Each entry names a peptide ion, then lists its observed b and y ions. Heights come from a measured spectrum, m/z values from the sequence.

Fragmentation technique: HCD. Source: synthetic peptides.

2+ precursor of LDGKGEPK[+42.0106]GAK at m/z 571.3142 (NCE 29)
457.259, Intensität 999 (y_9++)
728.394, Intensität 659 (y_7)
514.772, Intensität 420 (y_10++)
542.330, Intensität 330 (y_5)
600.299, Intensität 120 (b_6)
913.510, Intensität 100 (y_9)
275.171, Intensität 80 (y_3)
229.118, Intensität 70 (b_2)
428.748, Intensität 70 (y_8++)
147.113, Intensität 60 (y_1)
671.372, Intensität 60 (y_6)
1028.537, Intensität 50 (y_10)
414.235, Intensität 40 (b_4)
867.457, Intensität 40 (b_8)
995.516, Intensität 40 (b_10)
218.150, Intensität 30 (y_2)
286.140, Intensität 30 (b_3)
471.256, Intensität 20 (b_5)
856.489, Intensität 20 (y_8)
924.479, Intensität 20 (b_9)

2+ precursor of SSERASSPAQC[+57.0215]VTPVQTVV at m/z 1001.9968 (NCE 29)
1361.611, Intensität 999 (b_13)
642.382, Intensität 340 (y_6)
705.316, Intensität 310 (b_7)
1260.564, Intensität 260 (b_12)
893.923, Intensität 220 (b_17++)
1001.465, Intensität 180 (b_10)
1557.733, Intensität 180 (b_15)
681.309, Intensität 160 (b_13++)
446.261, Intensität 110 (y_4)
743.430, Intensität 100 (y_7)
873.406, Intensität 100 (b_9)
779.370, Intensität 80 (b_15++)
843.399, Intensität 70 (b_16++)
943.457, Intensität 70 (b_18++)
729.836, Intensität 60 (b_14++)
618.284, Intensität 50 (b_6)
630.786, Intensität 40 (b_12++)
1298.677, Intensität 30 (y_12)

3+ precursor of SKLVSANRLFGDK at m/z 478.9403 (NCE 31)
610.343, Intensität 999 (y_11++)
553.801, Intensität 599 (y_10++)
504.267, Intensität 370 (y_9++)
216.134, Intensität 270 (b_2)
147.113, Intensität 160 (y_1)
1007.527, Intensität 160 (y_9)
329.218, Intensität 120 (b_3)
319.161, Intensität 60 (y_3)
460.751, Intensität 40 (y_8++)
466.230, Intensität 40 (y_4)
920.495, Intensität 30 (y_8)
262.140, Intensität 20 (y_2)
428.287, Intensität 20 (b_4)
579.314, Intensität 20 (y_5)
644.854, Intensität 20 (b_12++)
674.391, Intensität 20 (y_12++)
849.458, Intensität 20 (y_7)

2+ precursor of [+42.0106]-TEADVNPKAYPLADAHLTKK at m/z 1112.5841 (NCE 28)
1093.636, Intensität 999 (y_10)
459.172, Intensität 919 (b_4)
1039.531, Intensität 729 (b_19++)
776.946, Intensität 629 (y_14++)
883.500, Intensität 629 (y_8)
697.436, Intensität 579 (y_6)
558.241, Intensität 490 (b_5)
968.468, Intensität 480 (b_9)
1131.532, Intensität 450 (b_10)
924.960, Intensität 440 (b_17++)
1256.700, Intensität 440 (y_11)
1552.885, Intensität 400 (y_14)
975.484, Intensität 380 (b_18++)
1327.737, Intensität 370 (y_12)
868.418, Intensität 350 (b_16++)
833.967, Intensität 330 (y_15++)
344.145, Intensität 290 (b_3)
376.255, Intensität 290 (y_3)
489.340, Intensität 230 (y_4)
976.534, Intensität 210 (y_18++)
626.398, Intensität 180 (y_5)
1527.733, Intensität 180 (b_14)
273.108, Intensität 130 (b_2)
941.015, Intensität 130 (y_17++)
812.462, Intensität 120 (y_7)
1666.927, Intensität 120 (y_15)
275.208, Intensität 80 (y_2)
1455.832, Intensität 60 (y_13)
672.284, Intensität 50 (b_6)
1041.055, Intensität 50 (y_19++)
1598.770, Intensität 50 (b_15)
147.113, Intensität 40 (y_1)
728.420, Intensität 40 (y_13++)

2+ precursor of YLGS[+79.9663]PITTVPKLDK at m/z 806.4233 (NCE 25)
600.372, Intensität 999 (y_5)
1111.672, Intensität 480 (y_10)
901.535, Intensität 320 (y_8)
668.350, Intensität 300 (y_12++)
800.488, Intensität 170 (y_7)
277.155, Intensität 160 (b_2)
262.140, Intensität 140 (y_2)
699.440, Intensität 140 (y_6)
1012.475, Intensität 140 (b_9)
375.224, Intensität 100 (y_3)
1335.692, Intensität 90 (y_12)
147.113, Intensität 80 (y_1)
556.340, Intensität 80 (y_10++)
724.892, Intensität 80 (y_13++)
711.311, Intensität 70 (b_6)
501.174, Intensität 60 (b_4)
639.839, Intensität 60 (y_11++)
733.371, Intensität 60 (b_13++)
1014.619, Intensität 50 (y_9)
1465.734, Intensität 50 (b_13)
334.176, Intensität 30 (b_3)
503.319, Intensität 30 (y_4)
1278.671, Intensität 20 (y_11)
1350.707, Intensität 20 (b_12)

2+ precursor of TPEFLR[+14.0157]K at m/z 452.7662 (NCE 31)
402.242, Intensität 999 (y_6++)
706.425, Intensität 480 (y_5)
577.382, Intensität 380 (y_4)
199.108, Intensität 180 (b_2)
803.477, Intensität 120 (y_6)
430.314, Intensität 90 (y_3)
328.150, Intensität 40 (b_3)
317.230, Intensität 30 (y_2)
147.113, Intensität 20 (y_1)
353.716, Intensität 20 (y_5++)
379.713, Intensität 20 (b_6++)
289.195, Intensität 10 (y_4++)

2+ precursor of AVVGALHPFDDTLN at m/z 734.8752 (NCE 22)
133.061, Intensität 999 (y_1)
612.306, Intensität 859 (b_12++)
1223.605, Intensität 749 (b_12)
1336.690, Intensität 579 (b_13)
246.145, Intensität 480 (y_2)
649.822, Intensität 350 (y_12++)
171.113, Intensität 310 (b_2)
668.848, Intensität 300 (b_13++)
648.383, Intensität 250 (b_7)
1199.569, Intensität 210 (y_11)
270.181, Intensität 160 (b_3)
821.368, Intensität 150 (y_7)
1298.638, Intensität 120 (y_12)
1122.558, Intensität 110 (b_11)
398.240, Intensität 90 (b_5)
511.324, Intensität 80 (b_6)
1071.510, Intensität 80 (y_9)
958.427, Intensität 70 (y_8)
327.203, Intensität 60 (b_4)
892.504, Intensität 60 (b_9)
1007.531, Intensität 60 (b_10)
347.193, Intensität 50 (y_3)
561.783, Intensität 40 (b_11++)
1142.548, Intensität 40 (y_10)
462.219, Intensität 30 (y_4)
577.246, Intensität 20 (y_5)
600.288, Intensität 20 (y_11++)

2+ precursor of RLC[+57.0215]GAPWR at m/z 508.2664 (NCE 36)
558.282, Intensität 999 (b_5)
175.119, Intensität 699 (y_1)
859.424, Intensität 350 (y_7)
746.340, Intensität 340 (y_6)
487.245, Intensität 220 (b_4)
841.414, Intensität 190 (b_7)
586.310, Intensität 170 (y_5)
458.251, Intensität 110 (y_3)
655.334, Intensität 80 (b_6)
279.644, Intensität 60 (b_5++)
529.288, Intensität 40 (y_4)
430.223, Intensität 30 (b_3)
270.192, Intensität 20 (b_2)
328.171, Intensität 20 (b_6++)
361.198, Intensität 20 (y_2)
244.126, Intensität 10 (b_4++)
373.674, Intensität 10 (y_6++)
421.211, Intensität 10 (b_7++)

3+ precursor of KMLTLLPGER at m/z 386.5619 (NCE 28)
458.236, Intensität 999 (y_4)
229.622, Intensität 470 (y_4++)
587.359, Intensität 440 (b_5)
361.183, Intensität 170 (y_3)
175.119, Intensität 70 (y_1)
474.274, Intensität 70 (b_4)
700.443, Intensität 60 (b_6)
373.227, Intensität 50 (b_3)
571.320, Intensität 30 (y_5)
286.164, Intensität 10 (y_5++)
304.162, Intensität 10 (y_2)